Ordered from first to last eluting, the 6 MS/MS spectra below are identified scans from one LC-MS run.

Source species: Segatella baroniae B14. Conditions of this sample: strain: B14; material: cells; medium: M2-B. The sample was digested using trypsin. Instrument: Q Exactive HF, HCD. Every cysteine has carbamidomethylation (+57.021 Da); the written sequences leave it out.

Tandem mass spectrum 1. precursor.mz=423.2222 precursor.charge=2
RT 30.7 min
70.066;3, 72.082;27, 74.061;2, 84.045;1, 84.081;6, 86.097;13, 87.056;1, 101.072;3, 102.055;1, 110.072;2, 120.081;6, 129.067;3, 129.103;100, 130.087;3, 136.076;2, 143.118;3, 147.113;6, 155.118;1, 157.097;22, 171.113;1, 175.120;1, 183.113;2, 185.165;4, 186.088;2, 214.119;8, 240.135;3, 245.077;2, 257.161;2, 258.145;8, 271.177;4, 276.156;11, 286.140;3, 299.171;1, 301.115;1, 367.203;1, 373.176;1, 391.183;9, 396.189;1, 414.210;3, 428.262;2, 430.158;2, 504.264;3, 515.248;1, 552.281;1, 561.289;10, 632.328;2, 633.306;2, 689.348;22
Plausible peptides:
1. GVGAGIDEK (prob. 99%)
Mass error: +0.9 ppm
Bond coverage: 7 of 8
From protein: Outer membrane protein beta-barrel domain-containing protein (PBR_0800, D8E0H5)
Taxon: Segatella baroniae
Fragment matches:
70.066;3 "none", 72.082;27 "V immonium", 74.061;2 "none", 84.045;1 "E-H2O immonium", 84.081;6 "K-NH3 immonium", 86.097;13 "L/I immonium", 87.056;1 "none", 101.072;3 "internal-GA-CO", 102.055;1 "E immonium", 110.072;2 "none", 120.081;6 "none", 129.067;3 "internal-GA", 129.103;100 "a2", 130.087;3 "y1-NH3", 136.076;2 "none", 143.118;3 "internal-GI-CO", 147.113;6 "y1", 155.118;1 "none", 157.097;22 "b2", 171.113;1 "internal-GI", 175.120;1 "none", 183.113;2 "none", 185.165;4 "none", 186.088;2 "internal-GAG", 214.119;8 "b3", 240.135;3 "none", 245.077;2 "internal-DE", 257.161;2 "none", 258.145;8 "y2-H2O", 271.177;4 "none", 276.156;11 "y2", 286.140;3 "internal-GID", 299.171;1 "internal-GAGI", 301.115;1 "none", 367.203;1 "none", 373.176;1 "y3-H2O", 391.183;9 "y3", 396.189;1 "none", 414.210;3 "none", 428.262;2 "none", 430.158;2 "none", 504.264;3 "y4", 515.248;1 "none", 552.281;1 "b7-H2O", 561.289;10 "y5", 632.328;2 "y6", 633.306;2 "none", 689.348;22 "y7"

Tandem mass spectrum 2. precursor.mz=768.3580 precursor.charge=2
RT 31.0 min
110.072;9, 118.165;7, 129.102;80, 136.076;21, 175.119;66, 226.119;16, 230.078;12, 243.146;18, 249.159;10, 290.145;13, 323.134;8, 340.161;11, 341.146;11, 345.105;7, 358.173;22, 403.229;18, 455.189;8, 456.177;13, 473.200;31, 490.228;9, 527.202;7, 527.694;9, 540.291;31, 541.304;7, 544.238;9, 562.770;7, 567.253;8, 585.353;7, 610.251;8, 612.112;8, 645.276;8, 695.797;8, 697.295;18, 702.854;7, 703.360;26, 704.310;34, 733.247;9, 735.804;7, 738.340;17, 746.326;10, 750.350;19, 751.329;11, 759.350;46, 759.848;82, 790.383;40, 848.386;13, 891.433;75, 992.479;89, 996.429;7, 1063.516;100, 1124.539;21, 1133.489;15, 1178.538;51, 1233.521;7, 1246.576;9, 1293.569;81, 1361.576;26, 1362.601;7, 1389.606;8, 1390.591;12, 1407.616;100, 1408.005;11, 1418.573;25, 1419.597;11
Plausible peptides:
1. KNDDATTSYHIDR (prob. 99%)
Mass error: +0.2 ppm
Bond coverage: 12 of 12
From protein: Putative membrane protein (PBR_0437, D8DUF7)
Taxon: Segatella baroniae
Fragment matches:
110.072;9 "H immonium", 118.165;7 "none", 129.102;80 "none", 136.076;21 "Y immonium", 175.119;66 "y1", 226.119;16 "b2-NH3", 230.078;12 "internal-ND", 243.146;18 "b2", 249.159;10 "none", 290.145;13 "y2", 323.134;8 "none", 340.161;11 "b3-H2O", 341.146;11 "b3-NH3", 345.105;7 "internal-NDD", 358.173;22 "b3", 403.229;18 "y3", 455.189;8 "b4-H2O", 456.177;13 "b4-NH3", 473.200;31 "b4", 490.228;9 "none", 527.202;7 "none", 527.694;9 "none", 540.291;31 "y4", 541.304;7 "none", 544.238;9 "b5", 562.770;7 "none", 567.253;8 "b10^2", 585.353;7 "none", 610.251;8 "none", 612.112;8 "none", 645.276;8 "b6", 695.797;8 "y12-NH3^2", 697.295;18 "none", 702.854;7 "none", 703.360;26 "y5", 704.310;34 "y12^2", 733.247;9 "none", 735.804;7 "none", 738.340;17 "none", 746.326;10 "b7", 750.350;19 "none", 751.329;11 "none", 759.350;46 "prec-H2O^2", 759.848;82 "prec-NH3^2", 790.383;40 "y6", 848.386;13 "none", 891.433;75 "y7", 992.479;89 "y8", 996.429;7 "b9", 1063.516;100 "y9", 1124.539;21 "none", 1133.489;15 "b10", 1178.538;51 "y10", 1233.521;7 "none", 1246.576;9 "b11", 1293.569;81 "y11", 1361.576;26 "none", 1362.601;7 "none", 1389.606;8 "y12-H2O", 1390.591;12 "y12-NH3", 1407.616;100 "y12", 1408.005;11 "none", 1418.573;25 "none", 1419.597;11 "none"

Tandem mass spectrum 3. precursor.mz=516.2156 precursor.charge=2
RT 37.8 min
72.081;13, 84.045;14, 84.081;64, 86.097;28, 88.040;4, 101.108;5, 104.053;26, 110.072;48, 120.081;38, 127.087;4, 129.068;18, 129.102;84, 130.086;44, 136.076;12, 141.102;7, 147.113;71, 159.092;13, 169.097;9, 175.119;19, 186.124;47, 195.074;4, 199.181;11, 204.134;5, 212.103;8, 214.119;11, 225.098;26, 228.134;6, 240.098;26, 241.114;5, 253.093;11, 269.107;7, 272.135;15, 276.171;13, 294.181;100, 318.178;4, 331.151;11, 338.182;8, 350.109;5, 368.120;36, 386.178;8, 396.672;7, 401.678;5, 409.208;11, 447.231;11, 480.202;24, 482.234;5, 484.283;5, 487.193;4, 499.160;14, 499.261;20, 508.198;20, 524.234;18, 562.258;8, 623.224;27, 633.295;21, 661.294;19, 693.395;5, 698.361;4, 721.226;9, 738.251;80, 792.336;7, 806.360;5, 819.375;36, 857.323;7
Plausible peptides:
1. (pyro)-QQMHDDFK (prob. 99%)
Mass error: -1.1 ppm
Bond coverage: 6 of 7
From protein: Peptidyl-prolyl cis-trans isomerase family protein (PBR_2815, D8DZV4)
Taxon: Segatella baroniae
Fragment matches:
72.081;13 "none", 84.045;14 "a1", 84.081;64 "K-NH3 immonium", 86.097;28 "none", 88.040;4 "D immonium", 101.108;5 "K immonium", 104.053;26 "M immonium", 110.072;48 "H immonium", 120.081;38 "F immonium", 127.087;4 "none", 129.068;18 "none", 129.102;84 "y1-H2O", 130.086;44 "y1-NH3", 136.076;12 "none", 141.102;7 "none", 147.113;71 "y1", 159.092;13 "none", 169.097;9 "none", 175.119;19 "none", 186.124;47 "none", 195.074;4 "none", 199.181;11 "none", 204.134;5 "none", 212.103;8 "a2", 214.119;11 "none", 225.098;26 "internal-HD-CO", 228.134;6 "none", 240.098;26 "b2", 241.114;5 "internal-MH-CO", 253.093;11 "internal-HD", 269.107;7 "internal-MH", 272.135;15 "none", 276.171;13 "y2-H2O", 294.181;100 "y2", 318.178;4 "none", 331.151;11 "y5^2", 338.182;8 "none", 350.109;5 "none", 368.120;36 "internal-HDD", 386.178;8 "none", 396.672;7 "y6^2", 401.678;5 "none", 409.208;11 "y3", 447.231;11 "none", 480.202;24 "a4", 482.234;5 "none", 484.283;5 "none", 487.193;4 "none", 499.160;14 "internal-MHDD", 499.261;20 "none", 508.198;20 "b4", 524.234;18 "y4", 562.258;8 "none", 623.224;27 "b5", 633.295;21 "none", 661.294;19 "y5", 693.395;5 "none", 698.361;4 "none", 721.226;9 "b6-NH3", 738.251;80 "b6", 792.336;7 "y6", 806.360;5 "none", 819.375;36 "none", 857.323;7 "none"
Likely also present: NVWADNTGR (2+, m/z 516.74): y1 (175.119); b2 (214.119); y4 (447.231); y5 (562.258); y6 (633.295); y7 (819.375)

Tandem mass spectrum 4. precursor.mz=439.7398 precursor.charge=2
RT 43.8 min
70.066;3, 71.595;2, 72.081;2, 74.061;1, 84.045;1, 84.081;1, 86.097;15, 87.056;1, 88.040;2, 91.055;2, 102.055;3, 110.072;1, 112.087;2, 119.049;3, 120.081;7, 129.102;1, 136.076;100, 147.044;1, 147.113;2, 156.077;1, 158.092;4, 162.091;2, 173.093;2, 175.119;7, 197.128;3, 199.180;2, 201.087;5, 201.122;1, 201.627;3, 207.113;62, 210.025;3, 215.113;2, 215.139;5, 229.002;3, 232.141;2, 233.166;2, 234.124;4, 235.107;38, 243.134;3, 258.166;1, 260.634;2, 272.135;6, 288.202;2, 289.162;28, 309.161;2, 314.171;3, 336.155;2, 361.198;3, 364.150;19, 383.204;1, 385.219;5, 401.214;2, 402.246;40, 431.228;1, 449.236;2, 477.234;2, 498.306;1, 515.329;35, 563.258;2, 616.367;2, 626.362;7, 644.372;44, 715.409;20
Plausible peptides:
1. YAEIIGGR (prob. 99%)
Mass error: -0.8 ppm
Bond coverage: 7 of 7
From protein: Putative glycosyl hydrolase, family 13 (PBR_0338, D8DXY9)
Taxon: Segatella baroniae
Fragment matches:
70.066;3 "none", 71.595;2 "none", 72.081;2 "none", 74.061;1 "none", 84.045;1 "E-H2O immonium", 84.081;1 "none", 86.097;15 "L/I immonium", 87.056;1 "none", 88.040;2 "none", 91.055;2 "none", 102.055;3 "E immonium", 110.072;1 "none", 112.087;2 "R-NH3 immonium", 119.049;3 "none", 120.081;7 "none", 129.102;1 "none", 136.076;100 "Y immonium", 147.044;1 "none", 147.113;2 "none", 156.077;1 "none", 158.092;4 "y1-NH3", 162.091;2 "none", 173.093;2 "internal-AE-CO", 175.119;7 "y1", 197.128;3 "none", 199.180;2 "none", 201.087;5 "internal-AE", 201.122;1 "none", 201.627;3 "y4^2", 207.113;62 "a2", 210.025;3 "none", 215.113;2 "y2-NH3", 215.139;5 "internal-EI-CO", 229.002;3 "none", 232.141;2 "y2", 233.166;2 "none", 234.124;4 "none", 235.107;38 "b2", 243.134;3 "internal-EI", 258.166;1 "y5^2", 260.634;2 "none", 272.135;6 "y3-NH3", 288.202;2 "none", 289.162;28 "y3", 309.161;2 "none", 314.171;3 "internal-AEI", 336.155;2 "a3", 361.198;3 "none", 364.150;19 "b3", 383.204;1 "none", 385.219;5 "y4-NH3", 401.214;2 "none", 402.246;40 "y4", 431.228;1 "prec-NH3^2", 449.236;2 "a4", 477.234;2 "b4", 498.306;1 "y5-NH3", 515.329;35 "y5", 563.258;2 "none", 616.367;2 "none", 626.362;7 "y6-H2O", 644.372;44 "y6", 715.409;20 "y7"

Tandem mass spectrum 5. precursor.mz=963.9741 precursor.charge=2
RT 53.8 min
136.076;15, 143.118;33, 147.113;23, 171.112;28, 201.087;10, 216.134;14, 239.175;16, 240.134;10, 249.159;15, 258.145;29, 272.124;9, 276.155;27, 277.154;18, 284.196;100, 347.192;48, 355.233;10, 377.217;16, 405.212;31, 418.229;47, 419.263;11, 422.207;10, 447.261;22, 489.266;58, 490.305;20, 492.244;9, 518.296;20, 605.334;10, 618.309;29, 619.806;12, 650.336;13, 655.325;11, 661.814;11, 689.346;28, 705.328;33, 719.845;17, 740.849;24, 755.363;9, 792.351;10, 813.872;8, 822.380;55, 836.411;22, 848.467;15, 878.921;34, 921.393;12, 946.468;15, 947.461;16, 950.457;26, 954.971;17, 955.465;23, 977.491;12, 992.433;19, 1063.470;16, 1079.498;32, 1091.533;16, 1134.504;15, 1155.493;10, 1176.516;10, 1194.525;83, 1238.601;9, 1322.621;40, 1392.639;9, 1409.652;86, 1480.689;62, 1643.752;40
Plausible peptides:
1. GIIYASKDENFAEAAAEK (prob. 99%)
Mass error: -1.8 ppm
Bond coverage: 16 of 17
From protein: Orotidine 5'-phosphate decarboxylase (pyrF, D8DWV0)
Taxon: Segatella baroniae
Fragment matches:
136.076;15 "Y immonium", 143.118;33 "a2", 147.113;23 "y1", 171.112;28 "b2", 201.087;10 "internal-AE", 216.134;14 "internal-SK", 239.175;16 "none", 240.134;10 "none", 249.159;15 "internal-IY-CO", 258.145;29 "y2-H2O", 272.124;9 "internal-AEA", 276.155;27 "y2", 277.154;18 "internal-IY", 284.196;100 "b3", 347.192;48 "y3", 355.233;10 "none", 377.217;16 "none", 405.212;31 "none", 418.229;47 "y4", 419.263;11 "a4", 422.207;10 "none", 447.261;22 "b4", 489.266;58 "y5", 490.305;20 "a5", 492.244;9 "none", 518.296;20 "b5", 605.334;10 "b6", 618.309;29 "y6", 619.806;12 "b11^2", 650.336;13 "none", 655.325;11 "b12^2", 661.814;11 "y12^2", 689.346;28 "y7", 705.328;33 "y13^2", 719.845;17 "b13^2", 740.849;24 "y14^2", 755.363;9 "b14^2", 792.351;10 "none", 813.872;8 "y15-NH3^2", 822.380;55 "y15^2", 836.411;22 "y8", 848.467;15 "none", 878.921;34 "y16^2", 921.393;12 "none", 946.468;15 "none", 947.461;16 "none", 950.457;26 "y9", 954.971;17 "prec-H2O^2", 955.465;23 "prec-NH3^2", 977.491;12 "b9", 992.433;19 "none", 1063.470;16 "none", 1079.498;32 "y10", 1091.533;16 "b10", 1134.504;15 "none", 1155.493;10 "none", 1176.516;10 "y11-H2O", 1194.525;83 "y11", 1238.601;9 "b11", 1322.621;40 "y12", 1392.639;9 "none", 1409.652;86 "y13", 1480.689;62 "y14", 1643.752;40 "y15"

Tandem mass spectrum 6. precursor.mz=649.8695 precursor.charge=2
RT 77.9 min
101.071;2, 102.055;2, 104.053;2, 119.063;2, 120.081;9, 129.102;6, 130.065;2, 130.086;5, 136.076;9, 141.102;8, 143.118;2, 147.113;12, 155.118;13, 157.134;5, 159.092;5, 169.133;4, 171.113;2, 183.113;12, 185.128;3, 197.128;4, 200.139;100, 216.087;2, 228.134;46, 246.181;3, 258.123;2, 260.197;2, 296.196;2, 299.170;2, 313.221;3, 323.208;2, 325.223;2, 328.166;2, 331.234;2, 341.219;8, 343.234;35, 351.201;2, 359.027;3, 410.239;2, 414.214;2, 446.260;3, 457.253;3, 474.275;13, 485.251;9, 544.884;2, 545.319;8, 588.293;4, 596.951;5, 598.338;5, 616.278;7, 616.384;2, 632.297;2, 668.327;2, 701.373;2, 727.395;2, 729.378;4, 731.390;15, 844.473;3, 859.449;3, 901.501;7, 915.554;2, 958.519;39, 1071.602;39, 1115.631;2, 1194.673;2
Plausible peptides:
1. NIIGGIWAMPVK (prob. 99%)
Mass error: +2.1 ppm
Bond coverage: 9 of 11
From protein: OprO/OprP family protein (PBR_2217, D8DWY9)
Taxon: Segatella baroniae
Fragment matches:
101.071;2 "none", 102.055;2 "none", 104.053;2 "M immonium", 119.063;2 "none", 120.081;9 "none", 129.102;6 "y1-H2O", 130.065;2 "none", 130.086;5 "y1-NH3", 136.076;9 "none", 141.102;8 "none", 143.118;2 "internal-IG-CO", 147.113;12 "y1", 155.118;13 "none", 157.134;5 "none", 159.092;5 "W immonium", 169.133;4 "internal-PV-CO", 171.113;2 "internal-IG", 183.113;12 "none", 185.128;3 "none", 197.128;4 "internal-PV", 200.139;100 "a2", 216.087;2 "none", 228.134;46 "b2", 246.181;3 "y2", 258.123;2 "internal-WA", 260.197;2 "none", 296.196;2 "none", 299.170;2 "none", 313.221;3 "a3", 323.208;2 "b3-H2O", 325.223;2 "y3-H2O", 328.166;2 "internal-MPV", 331.234;2 "none", 341.219;8 "b3", 343.234;35 "y3", 351.201;2 "none", 359.027;3 "none", 410.239;2 "none", 414.214;2 "internal-GGIW", 446.260;3 "none", 457.253;3 "y4-NH3", 474.275;13 "y4", 485.251;9 "none", 544.884;2 "none", 545.319;8 "none", 588.293;4 "none", 596.951;5 "none", 598.338;5 "none", 616.278;7 "none", 616.384;2 "none", 632.297;2 "none", 668.327;2 "none", 701.373;2 "none", 727.395;2 "none", 729.378;4 "none", 731.390;15 "y6", 844.473;3 "y7", 859.449;3 "none", 901.501;7 "y8", 915.554;2 "none", 958.519;39 "y9", 1071.602;39 "y10", 1115.631;2 "none", 1194.673;2 "none"